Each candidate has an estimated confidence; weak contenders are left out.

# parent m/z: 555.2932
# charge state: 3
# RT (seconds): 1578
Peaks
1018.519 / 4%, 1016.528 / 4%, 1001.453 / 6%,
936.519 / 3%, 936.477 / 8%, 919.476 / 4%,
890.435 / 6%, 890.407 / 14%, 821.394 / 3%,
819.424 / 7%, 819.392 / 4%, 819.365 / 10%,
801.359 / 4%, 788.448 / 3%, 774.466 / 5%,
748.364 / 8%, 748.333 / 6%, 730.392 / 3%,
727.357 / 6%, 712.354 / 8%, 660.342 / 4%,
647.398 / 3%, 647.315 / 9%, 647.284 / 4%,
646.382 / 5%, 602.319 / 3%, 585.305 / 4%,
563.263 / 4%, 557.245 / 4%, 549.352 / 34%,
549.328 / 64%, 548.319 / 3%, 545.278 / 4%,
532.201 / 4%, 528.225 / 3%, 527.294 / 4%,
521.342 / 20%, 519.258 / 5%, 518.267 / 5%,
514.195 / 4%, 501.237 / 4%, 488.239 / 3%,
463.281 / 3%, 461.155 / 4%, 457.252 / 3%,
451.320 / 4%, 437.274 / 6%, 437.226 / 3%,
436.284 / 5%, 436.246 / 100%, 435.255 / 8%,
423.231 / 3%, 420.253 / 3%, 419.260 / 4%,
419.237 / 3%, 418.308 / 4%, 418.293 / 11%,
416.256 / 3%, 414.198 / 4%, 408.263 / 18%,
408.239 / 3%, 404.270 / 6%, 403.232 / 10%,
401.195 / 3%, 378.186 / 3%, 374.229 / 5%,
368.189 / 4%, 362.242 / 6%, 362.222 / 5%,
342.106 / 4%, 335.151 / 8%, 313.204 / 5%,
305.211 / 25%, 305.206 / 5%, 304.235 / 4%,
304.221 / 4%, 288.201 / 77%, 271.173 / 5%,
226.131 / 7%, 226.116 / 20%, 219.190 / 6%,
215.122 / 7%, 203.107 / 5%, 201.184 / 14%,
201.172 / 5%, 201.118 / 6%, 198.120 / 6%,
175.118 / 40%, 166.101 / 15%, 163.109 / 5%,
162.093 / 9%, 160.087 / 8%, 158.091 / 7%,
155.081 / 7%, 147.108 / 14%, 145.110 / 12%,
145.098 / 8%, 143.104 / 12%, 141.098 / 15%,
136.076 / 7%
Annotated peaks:
b(1) 436.246
y(2) 288.201
b(2) 549.328
y(1) 175.118
intact tag 305.211
PQ internal 226.116
a(2) 521.342
a(1) 408.263
y(3) 403.232
y(1)-NH3 158.091
y(9)-NH3 1001.453
y(6) 748.333
y(8) 890.435
b(3) 646.382
y(2)-NH3 271.173
y(4) 518.267
PQAA internal 368.189
y(4)-NH3 501.237
y(5) 647.284
y(7) 819.392
y(7)-H2O 801.359
y(7)-H2O++ 401.195
Candidates:
1) [+304.2054]-MLPQAATEDDIR	0.99
Modified residues: an iTRAQ 8-plex tag on the N-terminus | Share of listed intensity explained: 47% | Backbone bonds with an ion: 11 of 11 | Protein match: RNA binding motif protein 10 (RBM10, A0ABI7WB33) | Residues: 135-146 | Protein's organism: Felis catus | Residues the ladder does not order: none

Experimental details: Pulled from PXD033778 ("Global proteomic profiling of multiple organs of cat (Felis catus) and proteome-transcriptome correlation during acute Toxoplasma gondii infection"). organism=Felis catus. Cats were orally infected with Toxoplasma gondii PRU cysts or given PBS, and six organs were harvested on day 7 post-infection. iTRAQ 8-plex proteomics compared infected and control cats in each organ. Sample conditions: time: 7 days post-infection. Proteins were proteolysed with trypsin. Spectra were acquired on TripleTOF 5600.